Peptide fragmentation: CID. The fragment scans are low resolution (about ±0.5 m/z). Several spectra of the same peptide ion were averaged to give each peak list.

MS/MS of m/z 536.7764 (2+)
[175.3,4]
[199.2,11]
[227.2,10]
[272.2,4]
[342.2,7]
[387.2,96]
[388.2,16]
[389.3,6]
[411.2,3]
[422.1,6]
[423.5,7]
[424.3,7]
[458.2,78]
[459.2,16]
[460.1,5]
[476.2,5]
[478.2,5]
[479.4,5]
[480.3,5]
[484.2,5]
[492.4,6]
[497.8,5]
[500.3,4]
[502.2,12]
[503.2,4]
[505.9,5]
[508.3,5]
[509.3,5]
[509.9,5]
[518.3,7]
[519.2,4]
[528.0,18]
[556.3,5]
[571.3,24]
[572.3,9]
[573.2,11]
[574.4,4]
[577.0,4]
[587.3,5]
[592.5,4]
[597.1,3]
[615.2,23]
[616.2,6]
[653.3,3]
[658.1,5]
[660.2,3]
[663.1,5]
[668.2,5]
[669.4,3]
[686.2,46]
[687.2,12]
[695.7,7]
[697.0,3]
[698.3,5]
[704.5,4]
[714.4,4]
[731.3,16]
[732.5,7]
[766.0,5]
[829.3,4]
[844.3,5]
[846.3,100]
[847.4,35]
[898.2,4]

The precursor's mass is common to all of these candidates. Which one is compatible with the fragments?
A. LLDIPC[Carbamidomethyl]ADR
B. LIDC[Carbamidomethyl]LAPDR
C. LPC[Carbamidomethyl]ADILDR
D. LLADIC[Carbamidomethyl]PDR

It is B, LIDC[Carbamidomethyl]LAPDR. Matches (b and y ions) = 8 for A, 14 for B, 3 for C and 10 for D.

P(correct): 0.99
Peak annotations:
ion	m/z
y7	846.3
y3	387.2
y4	458.2
b6	686.2
y7 isotope	847.4
y5	571.3
b5	615.2
precursor-H2O 2+	528.0
y6	731.3
y4 isotope	459.2
y3 isotope	388.2
b4	502.2
b6 isotope	687.2
a2	199.2
b2	227.2
y5 isotope	572.3
b3	342.2
b5 isotope	616.2
b4-H2O	484.2
a5	587.3
y7-NH3	829.3
b4 isotope	503.2
y2-H2O	272.2